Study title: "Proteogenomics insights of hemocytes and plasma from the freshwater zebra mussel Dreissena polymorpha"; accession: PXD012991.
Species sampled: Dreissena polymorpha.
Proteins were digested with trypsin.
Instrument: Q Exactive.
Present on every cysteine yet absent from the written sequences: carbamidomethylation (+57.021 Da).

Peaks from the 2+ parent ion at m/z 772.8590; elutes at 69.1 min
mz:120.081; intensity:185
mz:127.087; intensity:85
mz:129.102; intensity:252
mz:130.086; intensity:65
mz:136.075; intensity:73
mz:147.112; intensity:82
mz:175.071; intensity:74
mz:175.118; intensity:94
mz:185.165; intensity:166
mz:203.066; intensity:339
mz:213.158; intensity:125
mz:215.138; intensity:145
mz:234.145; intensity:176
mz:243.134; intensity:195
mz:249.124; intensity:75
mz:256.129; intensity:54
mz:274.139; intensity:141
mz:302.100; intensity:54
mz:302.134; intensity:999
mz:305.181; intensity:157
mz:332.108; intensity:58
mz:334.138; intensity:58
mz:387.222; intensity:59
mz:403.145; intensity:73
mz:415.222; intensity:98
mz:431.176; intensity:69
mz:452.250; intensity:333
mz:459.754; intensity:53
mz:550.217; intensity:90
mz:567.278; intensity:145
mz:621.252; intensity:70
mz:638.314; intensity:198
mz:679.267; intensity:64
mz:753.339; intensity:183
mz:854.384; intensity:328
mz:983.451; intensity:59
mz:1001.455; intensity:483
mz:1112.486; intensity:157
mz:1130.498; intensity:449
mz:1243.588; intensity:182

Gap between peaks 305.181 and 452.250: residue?
They sit 147.069 apart, and that matches phenylalanine (F) (residue mass 147.068).

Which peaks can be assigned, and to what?
147.11,y1
234.15,y2
305.18,y3
452.25,y4
567.28,y5
638.31,y6
753.34,y7
854.38,y8
1001.46,y9
1130.50,y10
1243.59,y11
203.07,b2
302.13,b3
415.22,b4
129.10,y1-H2O
130.09,y1-NH3
983.45,y9-H2O
1112.49,y10-H2O
175.07,a2
274.14,a3
387.22,a4
185.17,int(VL-CO)
213.16,int(VL)
215.14,int(LE-CO)
243.13,int(LE)
249.12,int(FT)
302.10,int(DAD)
334.14,int(ADF)
403.15,int(TDAD)
120.08,immonium F

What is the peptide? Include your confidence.
SDVLEFTDADFASK (0.99)

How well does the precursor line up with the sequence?
Error in ppm: -0.5 (calculated m/z 772.8594).

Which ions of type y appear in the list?
y1, y2, y3, y4, y5, y6, y7, y8, y9, y10 and y11.